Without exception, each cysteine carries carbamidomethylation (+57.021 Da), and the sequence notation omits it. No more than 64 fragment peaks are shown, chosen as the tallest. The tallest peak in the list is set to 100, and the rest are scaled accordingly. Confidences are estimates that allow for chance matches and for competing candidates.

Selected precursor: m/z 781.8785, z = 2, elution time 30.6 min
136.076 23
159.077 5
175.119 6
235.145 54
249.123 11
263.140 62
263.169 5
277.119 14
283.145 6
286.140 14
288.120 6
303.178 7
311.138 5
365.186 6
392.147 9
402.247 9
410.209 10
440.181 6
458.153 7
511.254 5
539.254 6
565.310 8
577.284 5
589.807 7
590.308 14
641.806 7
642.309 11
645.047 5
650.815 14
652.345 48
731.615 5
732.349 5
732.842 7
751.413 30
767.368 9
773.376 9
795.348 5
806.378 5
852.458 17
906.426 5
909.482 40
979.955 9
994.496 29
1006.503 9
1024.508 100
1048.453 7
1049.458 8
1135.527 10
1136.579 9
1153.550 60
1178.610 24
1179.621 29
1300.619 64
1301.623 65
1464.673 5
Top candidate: VYFEN[Deamidated]GTVSYVQR
Match probability: 0.99
Alternative assignments: none found
Molecular formula: C71H103N17O23
Calculated mass: 1561.7413 Da
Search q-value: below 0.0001
Protein match: phospholipase D (cls, A0A0D8FXW0)
Position in protein: 466-478
Neutral mass: 1561.742 Da
Order taken from the database: none
Ion assignments:
| m/z | ion |
|---|---|
| 136.08 | immonium Y |
| 159.08 | internal GT |
| 175.12 | y1 |
| 235.15 | a2 |
| 249.12 | internal FE-CO |
| 263.14 | b2 |
| 277.12 | internal FE |
| 283.15 | internal YF-CO |
| 303.18 | y2 |
| 311.14 | internal YF |
| 392.15 | internal FEN[Deamidated] |
| 402.25 | y3 |
| 410.21 | b3 |
| 440.18 | internal YFE |
| 511.25 | a4 |
| 539.25 | b4 |
| 565.31 | y4 |
| 577.28 | y10²⁺ |
| 641.81 | y11-H2O²⁺ |
| 650.82 | y11²⁺ |
| 652.35 | y5 |
| 732.35 | y12²⁺ |
| 751.41 | y6 |
| 852.46 | y7 |
| 909.48 | y8 |
| 1006.50 | y9-H2O |
| 1024.51 | y9 |
| 1153.55 | y10 |
| 1300.62 | y11 |
| 1301.62 | y11 isotope |

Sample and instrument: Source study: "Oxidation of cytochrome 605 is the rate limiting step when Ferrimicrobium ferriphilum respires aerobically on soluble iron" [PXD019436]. The biological source of the sample is Ferrimicrobium acidiphilum DSM 19497. Sample details: strain: DSM 19497; material: cells. The protease here was trypsin. Fragmentation: HCD; instrument: Orbitrap Fusion.